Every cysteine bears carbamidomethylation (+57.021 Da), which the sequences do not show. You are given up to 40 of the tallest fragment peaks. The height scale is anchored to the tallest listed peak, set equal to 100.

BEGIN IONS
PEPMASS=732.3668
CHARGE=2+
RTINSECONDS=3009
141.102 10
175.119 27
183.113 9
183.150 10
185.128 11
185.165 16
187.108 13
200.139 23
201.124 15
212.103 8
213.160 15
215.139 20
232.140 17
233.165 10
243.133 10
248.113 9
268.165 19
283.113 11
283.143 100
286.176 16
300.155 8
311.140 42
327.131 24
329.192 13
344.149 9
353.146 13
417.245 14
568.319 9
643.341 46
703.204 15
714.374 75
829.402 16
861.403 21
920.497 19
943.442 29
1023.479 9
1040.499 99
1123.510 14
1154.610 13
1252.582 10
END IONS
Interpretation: YFLPNDAPEIER 90%
Mods: none; Calculated mass: 1462.7092 Da; Precursor mass error: +6.7 ppm; Matched intensity: 60%; Bond coverage: 8 of 11; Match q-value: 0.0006; Taxon: Madurella mycetomatis; Order not fixed by the main ion series: Y1-F2, P8-E9, I10-E11
Identified fragments: 283.143 a2; 1040.499 y9; 714.374 y6; 643.341 y5; 311.140 b2; 943.442 y8; 175.119 y1; 327.131 PND internal; 215.139 EI-CO internal; 829.402 y7; 417.245 y3; 243.133 EI internal; 1023.479 y9-NH3; 212.103 PN internal

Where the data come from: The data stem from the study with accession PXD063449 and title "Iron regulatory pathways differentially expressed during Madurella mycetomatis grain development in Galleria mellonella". Sample from Madurella mycetomatis. The sample: strain: MM55; material: mycelia; treatment: iron limitation; time: 7 days; medium: iron-deplete yeast nitrogen base with glucose and glutamine, pH 6.5; extract: SDS lysate, FASP tryptic digest. The enzyme used for digestion was trypsin. The fragmentation method was HCD, and the measurements were made on Q Exactive.